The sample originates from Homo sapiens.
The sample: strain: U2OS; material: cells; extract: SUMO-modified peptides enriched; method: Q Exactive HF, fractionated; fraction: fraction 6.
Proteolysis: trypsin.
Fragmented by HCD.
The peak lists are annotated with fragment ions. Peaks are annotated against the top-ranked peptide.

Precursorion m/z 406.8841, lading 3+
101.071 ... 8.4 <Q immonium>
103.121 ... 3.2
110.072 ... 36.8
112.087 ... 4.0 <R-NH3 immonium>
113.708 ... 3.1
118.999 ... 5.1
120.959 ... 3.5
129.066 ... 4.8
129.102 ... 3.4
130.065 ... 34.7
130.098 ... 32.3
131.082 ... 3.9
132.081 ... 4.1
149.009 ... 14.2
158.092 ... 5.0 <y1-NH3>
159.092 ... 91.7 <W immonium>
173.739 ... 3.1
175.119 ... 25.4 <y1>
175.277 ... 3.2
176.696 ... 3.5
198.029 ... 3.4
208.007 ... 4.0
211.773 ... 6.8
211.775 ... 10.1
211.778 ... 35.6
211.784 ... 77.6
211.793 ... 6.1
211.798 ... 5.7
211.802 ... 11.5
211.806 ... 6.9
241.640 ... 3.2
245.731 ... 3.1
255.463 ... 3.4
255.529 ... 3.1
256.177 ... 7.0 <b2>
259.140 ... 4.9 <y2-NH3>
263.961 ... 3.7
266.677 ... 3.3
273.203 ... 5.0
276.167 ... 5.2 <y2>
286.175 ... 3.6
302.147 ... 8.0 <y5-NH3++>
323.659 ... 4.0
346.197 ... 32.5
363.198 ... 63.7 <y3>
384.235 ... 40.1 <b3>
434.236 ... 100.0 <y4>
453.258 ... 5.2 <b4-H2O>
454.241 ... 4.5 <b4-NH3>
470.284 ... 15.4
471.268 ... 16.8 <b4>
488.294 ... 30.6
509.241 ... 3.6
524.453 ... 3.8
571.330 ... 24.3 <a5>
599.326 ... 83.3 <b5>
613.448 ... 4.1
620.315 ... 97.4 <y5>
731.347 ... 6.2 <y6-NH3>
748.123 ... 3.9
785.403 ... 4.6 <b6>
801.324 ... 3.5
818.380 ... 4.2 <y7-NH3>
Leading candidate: RVQSQWASTR, very high
Mods: none
Elemental formula: C51H83N19O16
Calculated monoisotopic mass: 1217.6265 Da
Matched intensity: 57%
Bond coverage: 8 of 9
Observed mass: 1217.630 Da
Residues whose order the peaks leave open: R1-V2